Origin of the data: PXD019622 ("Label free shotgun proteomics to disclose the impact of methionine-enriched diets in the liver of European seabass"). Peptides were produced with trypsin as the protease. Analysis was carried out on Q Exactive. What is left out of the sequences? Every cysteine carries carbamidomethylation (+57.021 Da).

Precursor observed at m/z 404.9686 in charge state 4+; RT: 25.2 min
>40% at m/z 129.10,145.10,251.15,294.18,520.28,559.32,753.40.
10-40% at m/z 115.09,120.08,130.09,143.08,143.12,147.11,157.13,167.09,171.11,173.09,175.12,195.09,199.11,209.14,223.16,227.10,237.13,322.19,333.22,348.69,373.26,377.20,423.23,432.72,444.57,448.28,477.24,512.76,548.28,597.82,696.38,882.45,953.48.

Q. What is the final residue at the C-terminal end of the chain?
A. R = arginine.

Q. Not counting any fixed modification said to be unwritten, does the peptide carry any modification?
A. No modification to report.

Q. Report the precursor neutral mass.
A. Take the m/z, subtract 1.00728, multiply what remains by 4, and you get 1615.845 Da.

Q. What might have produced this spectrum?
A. {"TALHVAAAEGHGEVVR": 0.99}

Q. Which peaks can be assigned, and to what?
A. 115.09 int. AA-CO; 143.08 int. AA; 143.12 int. VA-CO; 145.10 a2; 167.09 int. GH-CO; 171.11 int. VA; 173.09 b2; 175.12 y1; 195.09 int. GH; 209.14 int. HV-CO; 223.16 int. LH-CO; 237.13 int. HV; 251.15 int. LH; 322.19 int. ALH; 348.69 y6 2+; 373.26 y3; 377.20 y7 2+; 423.23 b4; 432.72 y8-H2O 2+; 444.57 y13 3+; 477.24 y9 2+; 512.76 y10 2+; 548.28 y11 2+; 559.32 y5; 597.82 y12 2+; 696.38 y6; 753.40 y7; 882.45 y8; 953.48 y9

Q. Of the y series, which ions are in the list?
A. y1, y3, y5, y6, y7, y8, y9, y10, y11, y12 and y13.

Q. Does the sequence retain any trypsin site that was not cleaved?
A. No site was missed.